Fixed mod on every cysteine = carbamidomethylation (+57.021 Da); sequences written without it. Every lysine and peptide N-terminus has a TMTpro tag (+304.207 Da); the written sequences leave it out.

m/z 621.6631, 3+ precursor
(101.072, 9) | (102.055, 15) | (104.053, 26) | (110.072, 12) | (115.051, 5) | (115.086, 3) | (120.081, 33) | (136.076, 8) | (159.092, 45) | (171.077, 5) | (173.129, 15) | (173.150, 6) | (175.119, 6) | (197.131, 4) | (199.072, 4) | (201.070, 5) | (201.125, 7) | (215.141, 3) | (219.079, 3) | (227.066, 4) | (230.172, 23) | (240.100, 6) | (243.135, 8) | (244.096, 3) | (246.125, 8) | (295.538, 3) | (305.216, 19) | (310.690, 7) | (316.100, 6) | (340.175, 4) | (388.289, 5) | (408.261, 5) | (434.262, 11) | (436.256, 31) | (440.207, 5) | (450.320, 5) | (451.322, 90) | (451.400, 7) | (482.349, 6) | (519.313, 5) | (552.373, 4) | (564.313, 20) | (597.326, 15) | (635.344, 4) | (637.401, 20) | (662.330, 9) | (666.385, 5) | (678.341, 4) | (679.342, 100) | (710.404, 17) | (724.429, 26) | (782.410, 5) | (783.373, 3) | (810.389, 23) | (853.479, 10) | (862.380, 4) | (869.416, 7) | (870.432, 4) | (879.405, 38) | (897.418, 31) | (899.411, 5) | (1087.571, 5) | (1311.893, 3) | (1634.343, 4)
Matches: {"MQDMSLESWK": 0.99}
Molecular formula: C69[13C]14H133N15[15N]4O24S2 | Mass error: +6.0 ppm | Share of listed intensity explained: 68% | Cleavages seen: 9 of 9 | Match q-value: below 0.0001 | From protein: Junctional cadherin 5-associated protein (Jcad, Q5DTX6) | Protein's organism: Mus musculus
Fragment ions:
  451.322 y(1) +K
  637.401 y(2) +W
  724.429 y(3) +S
  853.479 y(4) +E
  436.256 b(1) +M
  564.313 b(2) +Q
  679.342 b(3) +D
  810.389 b(4) +M
  897.418 b(5) +S
  310.690 y(2)-17(2+)
  879.405 b(5)-18
  408.261 a(1)
  869.416 a(5)
  173.129 internal SL-28
  201.070 internal MS-18
  201.125 internal SL
  215.141 internal LE-28
  219.079 internal MS
  243.135 internal LE
  244.096 internal QD
  101.072 imm. Q
  102.055 imm. E
  104.053 imm. M
  159.092 imm. W
  305.216 intact tag

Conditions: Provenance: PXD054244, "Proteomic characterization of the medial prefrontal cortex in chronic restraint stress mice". The sample was sourced from Mus musculus. Sample conditions: material: medial prefrontal cortex. Protease: trypsin. MS/MS acquired on Orbitrap Fusion Lumos.